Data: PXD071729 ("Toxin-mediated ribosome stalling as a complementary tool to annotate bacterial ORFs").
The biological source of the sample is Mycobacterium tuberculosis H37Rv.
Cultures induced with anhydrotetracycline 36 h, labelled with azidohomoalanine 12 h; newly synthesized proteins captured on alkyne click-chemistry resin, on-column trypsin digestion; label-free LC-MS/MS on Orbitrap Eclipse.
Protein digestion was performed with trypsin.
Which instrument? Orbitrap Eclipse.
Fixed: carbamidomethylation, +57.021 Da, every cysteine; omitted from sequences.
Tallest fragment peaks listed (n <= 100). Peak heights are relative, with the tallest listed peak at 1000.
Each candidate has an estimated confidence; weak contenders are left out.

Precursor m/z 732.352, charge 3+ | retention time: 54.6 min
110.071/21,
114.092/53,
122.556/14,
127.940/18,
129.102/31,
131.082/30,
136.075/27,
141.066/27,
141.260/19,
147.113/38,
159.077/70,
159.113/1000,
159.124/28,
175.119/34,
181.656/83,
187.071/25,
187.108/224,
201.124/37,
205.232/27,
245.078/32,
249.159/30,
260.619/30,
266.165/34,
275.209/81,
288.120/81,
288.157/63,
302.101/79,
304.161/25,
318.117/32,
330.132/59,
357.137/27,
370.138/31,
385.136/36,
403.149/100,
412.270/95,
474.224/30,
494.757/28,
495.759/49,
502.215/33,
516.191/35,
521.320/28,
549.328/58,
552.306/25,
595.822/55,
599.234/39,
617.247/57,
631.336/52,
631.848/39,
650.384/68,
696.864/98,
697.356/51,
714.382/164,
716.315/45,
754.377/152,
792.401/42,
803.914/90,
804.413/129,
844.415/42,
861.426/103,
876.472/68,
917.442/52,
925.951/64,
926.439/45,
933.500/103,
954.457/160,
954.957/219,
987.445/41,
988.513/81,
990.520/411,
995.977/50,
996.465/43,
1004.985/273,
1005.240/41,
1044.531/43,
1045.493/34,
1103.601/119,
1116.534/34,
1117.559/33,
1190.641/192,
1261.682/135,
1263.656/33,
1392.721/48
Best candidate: SVTGEDVDMASLGGPETHHKK
Posterior probability: 99%
Modifications: none | Theoretical neutral mass: 2194.0324 Da | Bonds covered: 18 of 20 | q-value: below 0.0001 | From protein: Biotin-dependent acetyl-/propionyl-coenzyme A carboxylase beta6 subunit (accD6, P9WQH5) | Residues: 167-187 | Taxon: Mycobacterium tuberculosis | Measured neutral mass: 2194.034 Da
What each peak is: imm(H) (110.071) | y1-H2O (129.102) | internal-TG-CO (131.082) | internal-TG-H2O (141.066) | y1 (147.113) | internal-TG (159.077) | a2 (159.113) | internal-GE (187.071) | b2 (187.108) | internal-VT (201.124) | internal-ED (245.078) | internal-HK (266.165) | y2 (275.209) | internal-TGE (288.120) | b3 (288.157) | internal-GED (302.101) | internal-DMA (318.117) | internal-DVD (330.132) | internal-TGED (403.149) | y3 (412.270) | b5 (474.224) | y9++ (495.759) | y4 (549.328) | y10++ (552.306) | y11++ (595.822) | y12++ (631.336) | y5 (650.384) | y13++ (696.864) | y14++ (754.377) | y15++ (803.914) | y15++ iso1 (804.413) | y16++ (861.426) | y7 (876.472) | y17-NH3++ (917.442) | y17++ (925.951) | y8 (933.500) | y18++ (954.457) | y18++ iso1 (954.957) | y9 (990.520) | y19-H2O++ (995.977) | y19-NH3++ (996.465) | y19++ (1004.985) | y10 (1103.601) | y11 (1190.641) | y12 (1261.682) | y13 (1392.721)